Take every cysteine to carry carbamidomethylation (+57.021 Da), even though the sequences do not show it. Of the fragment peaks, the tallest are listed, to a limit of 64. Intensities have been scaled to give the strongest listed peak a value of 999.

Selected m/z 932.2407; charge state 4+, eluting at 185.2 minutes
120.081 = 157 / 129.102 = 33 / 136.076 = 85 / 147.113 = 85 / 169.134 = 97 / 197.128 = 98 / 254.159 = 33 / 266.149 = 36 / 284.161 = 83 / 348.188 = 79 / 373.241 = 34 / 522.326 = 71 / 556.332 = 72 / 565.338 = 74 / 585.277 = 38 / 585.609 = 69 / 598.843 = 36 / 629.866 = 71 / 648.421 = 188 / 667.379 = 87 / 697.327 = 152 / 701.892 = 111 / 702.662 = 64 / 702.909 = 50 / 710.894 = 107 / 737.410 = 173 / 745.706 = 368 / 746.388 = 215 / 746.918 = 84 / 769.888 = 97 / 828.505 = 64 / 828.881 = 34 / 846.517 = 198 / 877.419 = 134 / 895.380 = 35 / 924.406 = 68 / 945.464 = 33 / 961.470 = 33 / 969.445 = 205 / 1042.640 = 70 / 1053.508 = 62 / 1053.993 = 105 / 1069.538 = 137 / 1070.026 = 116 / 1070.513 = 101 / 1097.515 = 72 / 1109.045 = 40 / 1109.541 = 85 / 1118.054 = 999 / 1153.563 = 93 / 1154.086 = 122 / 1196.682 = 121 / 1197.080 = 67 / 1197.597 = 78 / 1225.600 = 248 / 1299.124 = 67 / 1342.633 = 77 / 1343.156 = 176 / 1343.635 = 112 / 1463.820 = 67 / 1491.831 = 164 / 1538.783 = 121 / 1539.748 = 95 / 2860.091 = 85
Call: PRPALLPTPVSFGSAPPTTYHPPLQSAGPSEQVNSK (fairly high, 90%)
Modifications: none
Chemical formula: C168H261N45O51
Calculated mass: 3724.9213 Da
Precursor error: +3.3 ppm
Source protein: YLP motif-containing protein 1 (YLPM1, P49750)
Observed mass: 3724.934 Da
Order not fixed by the main ion series: P1-R2, P3-L6, P9-V10, P17-H21, P22-A27, G28-V33, N34-S35
Assignments: 147.113 y1; 348.188 y3; 945.464 y9; 1538.783 y15; 769.888 y15++; 1069.538 y20++; 1118.054 y21++; 745.706 y21+++; 1153.563 y22++; 1197.080 y23++; 1225.600 y24++; 1299.124 y25++; 1342.633 y26++; 1539.748 y30++; 254.159 b2; 648.421 b6; 373.241 b7++; 846.517 b8; 1042.640 b10; 565.338 b11++; 667.379 b13++; 710.894 b14++; 1491.831 b15; 129.102 y1-H2O; 961.470 y18-H2O++; 1109.045 y21-H2O++; 1109.541 y21-NH3++; 828.505 b8-H2O; 556.332 b11-H2O++; 629.866 b12-H2O++; 701.892 b14-H2O++; 737.410 b15-H2O++; 169.134 int PV-CO; 197.128 int PV; 266.149 int APP; 284.161 int PVS; 697.327 int PPTTYH; 120.081 Imm-F; 136.076 Imm-Y

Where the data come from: Derived from Homo sapiens. Sample details: material: cell line; strain: TOV112DR. Proteins were proteolysed with trypsin. Frag. method: HCD.